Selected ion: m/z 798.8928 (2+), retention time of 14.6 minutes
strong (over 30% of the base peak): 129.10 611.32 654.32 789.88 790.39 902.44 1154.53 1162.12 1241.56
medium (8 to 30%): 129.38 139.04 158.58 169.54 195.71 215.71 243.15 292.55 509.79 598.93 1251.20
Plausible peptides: {"KNISHDTFGTTYGR": "good, 90%"}
Precursor mass error: +1.1 ppm; Cleavages seen: 5 of 13; Protein: Ribosome production factor 2 homolog (RPF2, Q9H7B2); Taxon: Homo sapiens; Observed mass: 1595.771 Da; Residues the ladder does not order: K1-N2, H5-D6, T7-F8, G9-R14
Peak identities: y6 654.32 | y8 902.44 | y10 1154.53 | y11 1241.56 | b2 243.15 | precursor-H2O^2 789.88 | precursor-NH3^2 790.39

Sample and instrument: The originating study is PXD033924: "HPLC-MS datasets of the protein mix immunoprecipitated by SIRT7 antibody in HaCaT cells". Sample origin: Homo sapiens. Experimental condition: strain: HaCaT; material: keratinocyte cell lysate; medium: DMEM with 10% fetal bovine serum. Digestion enzyme: trypsin. Acquired on Orbitrap Fusion with HCD.